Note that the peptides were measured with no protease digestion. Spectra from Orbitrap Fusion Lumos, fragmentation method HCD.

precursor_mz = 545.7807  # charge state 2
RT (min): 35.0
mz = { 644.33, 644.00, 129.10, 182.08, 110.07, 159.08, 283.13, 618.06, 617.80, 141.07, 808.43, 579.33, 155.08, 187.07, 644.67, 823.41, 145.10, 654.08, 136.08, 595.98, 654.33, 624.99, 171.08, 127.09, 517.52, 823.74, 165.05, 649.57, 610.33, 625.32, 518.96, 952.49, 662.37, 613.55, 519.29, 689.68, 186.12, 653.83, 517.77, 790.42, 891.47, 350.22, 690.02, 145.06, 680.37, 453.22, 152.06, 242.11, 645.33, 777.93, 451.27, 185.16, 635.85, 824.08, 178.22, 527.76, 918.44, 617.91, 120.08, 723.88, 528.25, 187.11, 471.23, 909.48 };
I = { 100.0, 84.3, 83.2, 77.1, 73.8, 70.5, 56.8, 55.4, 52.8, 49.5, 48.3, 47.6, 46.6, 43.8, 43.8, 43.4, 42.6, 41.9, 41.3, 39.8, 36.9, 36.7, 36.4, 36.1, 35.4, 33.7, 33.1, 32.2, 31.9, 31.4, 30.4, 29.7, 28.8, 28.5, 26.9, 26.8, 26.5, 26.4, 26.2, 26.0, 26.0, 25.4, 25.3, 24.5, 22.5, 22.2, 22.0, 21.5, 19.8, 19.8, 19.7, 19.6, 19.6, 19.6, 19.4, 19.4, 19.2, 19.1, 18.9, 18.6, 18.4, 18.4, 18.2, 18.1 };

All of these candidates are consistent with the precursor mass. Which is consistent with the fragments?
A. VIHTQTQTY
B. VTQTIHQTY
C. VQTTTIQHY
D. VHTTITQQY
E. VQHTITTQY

A (VIHTQTQTY).

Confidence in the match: 99%
Peaks accounted for:
110.07 → immonium H
136.08 → immonium Y
182.08 → y_1
185.16 → a_2
283.13 → y_2
350.22 → b_3
451.27 → b_4
579.33 → b_5
662.37 → b_6-H2O
680.37 → b_6
790.42 → b_7-H2O
808.43 → b_7
891.47 → b_8-H2O
909.48 → b_8